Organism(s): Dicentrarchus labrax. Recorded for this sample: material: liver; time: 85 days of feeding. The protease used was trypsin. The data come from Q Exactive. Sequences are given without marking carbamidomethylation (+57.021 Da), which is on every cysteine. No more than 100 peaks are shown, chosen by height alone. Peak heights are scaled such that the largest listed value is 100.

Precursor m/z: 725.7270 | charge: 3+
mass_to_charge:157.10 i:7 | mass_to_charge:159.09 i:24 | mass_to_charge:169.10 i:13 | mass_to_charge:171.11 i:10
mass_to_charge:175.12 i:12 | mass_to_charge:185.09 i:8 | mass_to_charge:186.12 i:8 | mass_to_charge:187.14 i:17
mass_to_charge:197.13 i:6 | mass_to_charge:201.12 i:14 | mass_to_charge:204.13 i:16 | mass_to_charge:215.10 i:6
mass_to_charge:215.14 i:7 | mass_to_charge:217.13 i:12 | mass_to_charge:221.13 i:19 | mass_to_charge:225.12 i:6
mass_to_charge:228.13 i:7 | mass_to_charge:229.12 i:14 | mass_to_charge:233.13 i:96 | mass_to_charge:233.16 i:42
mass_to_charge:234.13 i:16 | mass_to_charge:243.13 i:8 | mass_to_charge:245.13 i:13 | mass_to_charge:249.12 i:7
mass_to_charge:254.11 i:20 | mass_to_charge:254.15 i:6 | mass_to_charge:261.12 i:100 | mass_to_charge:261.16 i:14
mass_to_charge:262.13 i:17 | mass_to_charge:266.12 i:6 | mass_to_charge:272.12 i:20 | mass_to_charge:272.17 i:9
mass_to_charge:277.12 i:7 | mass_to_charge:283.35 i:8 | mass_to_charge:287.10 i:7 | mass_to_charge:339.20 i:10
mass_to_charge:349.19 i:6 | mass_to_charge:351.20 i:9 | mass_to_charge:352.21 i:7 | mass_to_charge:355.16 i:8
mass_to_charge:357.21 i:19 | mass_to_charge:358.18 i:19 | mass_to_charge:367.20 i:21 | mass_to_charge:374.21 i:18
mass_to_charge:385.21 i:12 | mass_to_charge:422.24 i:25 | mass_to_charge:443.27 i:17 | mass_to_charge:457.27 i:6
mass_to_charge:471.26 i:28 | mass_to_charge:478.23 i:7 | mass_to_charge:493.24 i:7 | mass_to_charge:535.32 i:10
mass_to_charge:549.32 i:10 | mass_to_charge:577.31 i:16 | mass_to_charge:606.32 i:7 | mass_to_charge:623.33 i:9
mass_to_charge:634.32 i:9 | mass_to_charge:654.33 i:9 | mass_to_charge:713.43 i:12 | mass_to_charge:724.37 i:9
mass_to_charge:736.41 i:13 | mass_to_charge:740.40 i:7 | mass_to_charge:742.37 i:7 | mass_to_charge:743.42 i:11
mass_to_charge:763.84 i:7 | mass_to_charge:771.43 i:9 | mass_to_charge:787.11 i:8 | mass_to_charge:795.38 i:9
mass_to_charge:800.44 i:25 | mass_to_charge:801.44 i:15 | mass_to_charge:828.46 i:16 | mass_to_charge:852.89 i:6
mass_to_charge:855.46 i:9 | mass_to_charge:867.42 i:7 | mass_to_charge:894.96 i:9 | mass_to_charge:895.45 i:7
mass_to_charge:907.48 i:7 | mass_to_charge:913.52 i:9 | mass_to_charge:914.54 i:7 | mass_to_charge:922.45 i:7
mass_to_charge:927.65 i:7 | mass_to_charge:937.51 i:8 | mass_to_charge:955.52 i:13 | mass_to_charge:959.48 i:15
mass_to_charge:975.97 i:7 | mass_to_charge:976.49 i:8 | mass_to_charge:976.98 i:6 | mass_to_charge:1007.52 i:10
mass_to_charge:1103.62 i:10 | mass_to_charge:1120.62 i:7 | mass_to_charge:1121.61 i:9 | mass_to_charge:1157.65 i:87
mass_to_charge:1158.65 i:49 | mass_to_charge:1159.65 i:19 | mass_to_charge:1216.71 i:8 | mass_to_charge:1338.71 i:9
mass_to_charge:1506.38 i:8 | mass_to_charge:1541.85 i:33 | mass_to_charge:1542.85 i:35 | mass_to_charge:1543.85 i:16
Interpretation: YPPYIPSSIPFLGHAIAFGK (prob. 0.99)
Theoretical neutral mass: 2174.1564 Da
Intensity explained: 51%
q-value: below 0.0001
Residues whose order the peaks leave open: Y1-P2, Y4-I5, P6-I9, P10-F11, H14-A15, G19-K20
Fragment assignments: y2-H2O+ 186.12; y2+ 204.13; a2+ 233.13; a2+ iso1 234.13; int(PSS-H2O) 254.11; b2+ 261.12; b2+ iso1 262.13; int(GHA) 266.12; int(PSS) 272.12; y3+ 351.20; b3+ 358.18; int(PYI) 374.21; int(IPSS) 385.21; y4+ 422.24; y9++ 457.27; int(PPYI) 471.26; y5+ 535.32; int(PFLGHA) 623.33; b5+ 634.32; y7+ 743.42; y15++ 771.43; y8+ 800.44; y8+ iso1 801.44; y9+ 913.52; y11+ 1157.65; y11+ iso1 1158.65; y11+ iso2 1159.65; y15+ 1541.85; y15+ iso1 1542.85; y15+ iso2 1543.85
Looks chimeric with: LFEAEEQDLFKDIQSLPR (3+), giving y1+ 175.12; b2+ 261.16; y2+ 272.17; y6+ 713.43; y7+ 828.46; y9+ 1103.62; y10+ 1216.71